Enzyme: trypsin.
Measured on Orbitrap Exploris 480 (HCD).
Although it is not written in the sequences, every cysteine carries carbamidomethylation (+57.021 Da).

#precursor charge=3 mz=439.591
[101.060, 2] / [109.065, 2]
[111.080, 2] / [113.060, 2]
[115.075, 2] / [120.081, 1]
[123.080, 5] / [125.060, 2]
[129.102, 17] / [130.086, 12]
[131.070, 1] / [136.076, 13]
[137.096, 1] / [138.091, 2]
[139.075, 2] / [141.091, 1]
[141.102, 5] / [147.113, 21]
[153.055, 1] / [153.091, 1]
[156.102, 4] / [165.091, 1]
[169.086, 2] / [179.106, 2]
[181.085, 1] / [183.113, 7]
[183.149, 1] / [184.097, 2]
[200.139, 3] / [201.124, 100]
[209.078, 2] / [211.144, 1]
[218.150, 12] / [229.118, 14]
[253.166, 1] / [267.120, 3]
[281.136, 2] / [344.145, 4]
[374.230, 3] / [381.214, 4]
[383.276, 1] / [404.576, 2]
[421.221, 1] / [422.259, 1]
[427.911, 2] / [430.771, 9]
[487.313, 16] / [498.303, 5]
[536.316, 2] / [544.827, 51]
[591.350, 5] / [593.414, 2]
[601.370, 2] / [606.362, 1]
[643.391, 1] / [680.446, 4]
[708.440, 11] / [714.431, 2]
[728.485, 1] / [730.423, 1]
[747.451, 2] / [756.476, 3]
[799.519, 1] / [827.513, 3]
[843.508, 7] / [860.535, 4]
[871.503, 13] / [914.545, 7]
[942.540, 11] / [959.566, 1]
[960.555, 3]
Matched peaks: {"y1 +K": 147.113, "y2 +A": 218.150, "y3 +Y": 381.214, "y5 +PI": 591.350, "y6 +R": 747.451, "y6^2": 374.230, "y7 +L": 860.535, "y7^2": 430.771, "y8^2 +L": 487.313, "y9^2 +D": 544.827, "y10^2 +L": 601.370, "b2 +DL": 229.118, "b3 +D": 344.145, "y1-H2O": 129.102, "y1-NH3": 130.086, "y2-H2O": 200.139, "y6-NH3": 730.423, "y7-NH3": 843.508, "y7-NH3^2": 422.259, "y9-NH3^2": 536.316, "a2": 201.124, "int. PI-CO": 183.149, "int. PI": 211.144, "int. LLR": 383.276, "int. DLLR": 498.303, "imm. Y": 136.076}
Call: DLDLLRPIYAK (confidence 0.99)
Modifications: none; Chemical formula: C61H101N15O17; Monoisotopic mass: 1315.7500 Da; Bonds covered: 9 of 10; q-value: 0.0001; Protein's organism: Streptomyces albidoflavus